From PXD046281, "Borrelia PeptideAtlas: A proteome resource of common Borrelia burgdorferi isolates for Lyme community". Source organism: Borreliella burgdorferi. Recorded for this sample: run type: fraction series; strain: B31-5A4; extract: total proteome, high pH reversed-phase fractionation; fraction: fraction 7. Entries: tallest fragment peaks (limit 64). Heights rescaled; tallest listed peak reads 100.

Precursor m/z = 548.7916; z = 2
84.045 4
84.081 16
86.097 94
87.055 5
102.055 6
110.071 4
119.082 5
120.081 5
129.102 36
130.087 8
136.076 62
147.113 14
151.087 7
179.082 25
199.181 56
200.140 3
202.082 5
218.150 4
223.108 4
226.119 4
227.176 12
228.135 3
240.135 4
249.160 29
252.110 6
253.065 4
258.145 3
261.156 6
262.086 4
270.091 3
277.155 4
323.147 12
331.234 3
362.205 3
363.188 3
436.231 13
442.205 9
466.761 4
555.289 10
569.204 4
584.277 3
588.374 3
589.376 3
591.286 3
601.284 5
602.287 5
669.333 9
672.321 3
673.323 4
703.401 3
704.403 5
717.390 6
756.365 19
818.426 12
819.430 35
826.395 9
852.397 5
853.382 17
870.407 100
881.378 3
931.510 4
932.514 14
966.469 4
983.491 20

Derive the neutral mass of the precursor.
By the relation M = (m/z − 1.00728) × 2, M is 1095.569 Da.

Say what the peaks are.
147.113 y1
756.365 y6
870.407 y7
983.491 y8
227.176 b2
129.102 y1-H2O
130.087 y1-NH3
852.397 y7-H2O
853.382 y7-NH3
966.469 y8-NH3
199.181 a2
200.140 internal-AK
228.135 internal-IN
84.081 immonium K-NH3
86.097 immonium L/I
87.055 immonium N

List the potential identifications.
IINS[+79.9663]AKKDK
Conf.: 0.99

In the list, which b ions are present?
b2.

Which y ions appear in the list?
y1, y6, y7 and y8.

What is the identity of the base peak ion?
The ion y7 accounts for m/z 870.407: the last 7 residues (NSAKKDK), charge 1+.